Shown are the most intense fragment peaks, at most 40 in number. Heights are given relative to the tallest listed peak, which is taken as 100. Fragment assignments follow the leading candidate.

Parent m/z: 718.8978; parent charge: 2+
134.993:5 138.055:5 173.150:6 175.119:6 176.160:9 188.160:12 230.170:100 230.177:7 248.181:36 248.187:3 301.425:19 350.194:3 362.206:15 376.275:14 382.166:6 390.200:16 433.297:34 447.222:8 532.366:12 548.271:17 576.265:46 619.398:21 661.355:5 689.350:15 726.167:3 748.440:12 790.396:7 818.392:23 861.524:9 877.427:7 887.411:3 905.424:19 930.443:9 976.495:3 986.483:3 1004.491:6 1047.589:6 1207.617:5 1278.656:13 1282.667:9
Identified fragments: 230.170 is cleaved tag; 362.206 is a1; 376.275 is y1; 390.200 is b1; 433.297 is y2; 447.222 is b2; 532.366 is y3; 548.271 is a3; 576.265 is b3; 619.398 is y4; 661.355 is a4; 689.350 is b4; 748.440 is y5; 790.396 is a5; 818.392 is b5; 861.524 is y6; 877.427 is a6; 887.411 is b6-H2O; 905.424 is b6; 976.495 is a7; 986.483 is b7-H2O; 1004.491 is b7; 1047.589 is y8
Candidates, best first:
1. [TMT6plex]-C[Carbamidomethyl]GEIESVGK[TMT6plex] 99%
Mods: a TMT 6/10/11-plex tag on the N-terminus, carbamidomethylation on C1 and a TMT 6/10/11-plex tag on K9
Elemental formula: C55[13C]8H107N13[15N]2O20S
Monoisotopic mass: 1435.7747 Da
Precursor error: +4.4 ppm
Explained intensity: 72%
Cleavages seen: 8 of 8
Protein: Importin-13 (Ipo13, Q8K0C1)
Protein positions: 848-856
Species: Mus musculus
Measured neutral mass: 1435.781 Da

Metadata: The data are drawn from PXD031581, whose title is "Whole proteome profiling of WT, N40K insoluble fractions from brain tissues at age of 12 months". Material from Mus musculus was analysed. Experimental condition: run type: fraction series; material: hippocampus; time: 12 months of age; extract: RIPA-insoluble fraction (8 M urea, 2% SDS); tmt mix: wild type and N40K transgenic; fraction: 32. The proteins underwent trypsin digestion. The fragmentation method was HCD, and the measurements were made on Q Exactive HF.